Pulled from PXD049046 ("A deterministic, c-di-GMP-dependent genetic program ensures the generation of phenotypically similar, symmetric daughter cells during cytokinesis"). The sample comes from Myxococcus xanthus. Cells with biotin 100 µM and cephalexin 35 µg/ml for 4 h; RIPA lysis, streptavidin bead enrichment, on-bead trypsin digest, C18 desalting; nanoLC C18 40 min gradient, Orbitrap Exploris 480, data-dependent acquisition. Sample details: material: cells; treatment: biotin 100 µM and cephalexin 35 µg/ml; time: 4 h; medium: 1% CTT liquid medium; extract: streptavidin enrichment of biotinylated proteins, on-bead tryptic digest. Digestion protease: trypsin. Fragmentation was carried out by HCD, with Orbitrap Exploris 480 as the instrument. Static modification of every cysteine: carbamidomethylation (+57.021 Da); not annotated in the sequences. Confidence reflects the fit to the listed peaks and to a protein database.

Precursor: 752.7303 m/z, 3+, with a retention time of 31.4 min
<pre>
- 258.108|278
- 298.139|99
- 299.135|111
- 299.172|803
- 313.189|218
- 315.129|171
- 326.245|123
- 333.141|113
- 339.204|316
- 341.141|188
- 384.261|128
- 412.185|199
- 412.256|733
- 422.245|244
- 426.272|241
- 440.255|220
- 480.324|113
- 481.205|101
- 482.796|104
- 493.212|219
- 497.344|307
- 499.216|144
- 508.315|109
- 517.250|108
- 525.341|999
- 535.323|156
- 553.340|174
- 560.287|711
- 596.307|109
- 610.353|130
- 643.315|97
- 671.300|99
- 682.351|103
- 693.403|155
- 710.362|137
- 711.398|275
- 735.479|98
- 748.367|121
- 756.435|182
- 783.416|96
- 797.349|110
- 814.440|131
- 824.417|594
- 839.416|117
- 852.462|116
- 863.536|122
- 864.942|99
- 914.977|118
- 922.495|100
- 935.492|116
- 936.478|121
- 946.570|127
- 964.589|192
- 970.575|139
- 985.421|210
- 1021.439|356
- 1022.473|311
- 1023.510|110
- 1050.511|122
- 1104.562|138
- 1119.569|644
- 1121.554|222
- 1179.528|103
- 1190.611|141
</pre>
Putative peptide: VAQLLPLQTLGTPDQASTAGSTS
Conf.: 0.90
Matched intensity: 43%
Backbone bonds with an ion: 7 of 22
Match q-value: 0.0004
Protein: ATP synthase gamma chain (atpG, Q1CX34)
Position in protein: 186-208
Species: Myxococcus xanthus
Observed mass: 2255.169 Da
Cleavage: one end was not made by the enzyme
Peak assignments: 1021.439 (y11); 299.172 (b3); 412.256 (b4); 525.341 (b5); 735.479 (b7); 863.536 (b8); 964.589 (b9); 333.141 (y4-H2O); 508.315 (b5-NH3); 946.570 (b9-H2O); 384.261 (a4); 497.344 (a5); 313.189 (internal AQL); 315.129 (internal DQA); 339.204 (internal PLQ); 412.185 (internal PDQA); 426.272 (internal AQLL); 440.255 (internal PLQT); 499.216 (internal PDQAS); 553.340 (internal PLQTL); 610.353 (internal PLQTLG)